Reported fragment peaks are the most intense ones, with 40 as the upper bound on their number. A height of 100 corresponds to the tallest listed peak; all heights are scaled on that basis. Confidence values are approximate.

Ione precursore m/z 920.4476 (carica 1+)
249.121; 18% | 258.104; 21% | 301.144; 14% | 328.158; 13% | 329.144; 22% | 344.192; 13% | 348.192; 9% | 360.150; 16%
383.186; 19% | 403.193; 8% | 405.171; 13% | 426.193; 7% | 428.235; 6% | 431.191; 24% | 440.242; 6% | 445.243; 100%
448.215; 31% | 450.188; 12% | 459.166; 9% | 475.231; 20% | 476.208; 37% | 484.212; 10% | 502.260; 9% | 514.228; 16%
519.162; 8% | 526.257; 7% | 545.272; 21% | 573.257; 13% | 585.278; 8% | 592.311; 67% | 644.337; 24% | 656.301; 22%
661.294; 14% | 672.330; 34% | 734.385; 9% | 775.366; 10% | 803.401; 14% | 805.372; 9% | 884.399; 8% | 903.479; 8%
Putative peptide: GEAAFPVMV
Confidence in the match: near certain, 99%
Elemental formula: C42H65N9O12S; Theoretical neutral mass: 919.4473 Da; Matched intensity: 62%; Cleavages seen: 6 of 8; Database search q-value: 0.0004; Species: Homo sapiens; Order not shown by the fragments: G1-E2, M8-V9
Annotation: 249.12 y_2 | 258.10 b_3 | 301.14 a_4 | 329.14 b_4 | 344.19 int FPV | 348.19 y_3 | 445.24 y_4 | 448.22 a_5 | 475.23 int FPVM | 476.21 b_5 | 545.27 a_6 | 573.26 b_6 | 592.31 y_5 | 644.34 a_7 | 672.33 b_7 | 734.39 y_7

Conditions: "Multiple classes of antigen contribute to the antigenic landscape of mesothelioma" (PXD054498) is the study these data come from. The sample comes from Homo sapiens. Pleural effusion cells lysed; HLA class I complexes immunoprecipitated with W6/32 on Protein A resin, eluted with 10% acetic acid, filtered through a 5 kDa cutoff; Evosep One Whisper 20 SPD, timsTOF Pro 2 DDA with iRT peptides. The sample: material: pleural effusion cells; clinical group: epithelioid malignant pleural mesothelioma; extract: HLA class I peptides (W6/32 immunoprecipitation). Keep in mind that nobody digested this sample with a protease before measuring it. Which instrument? Bruker Daltonics timsTOF series.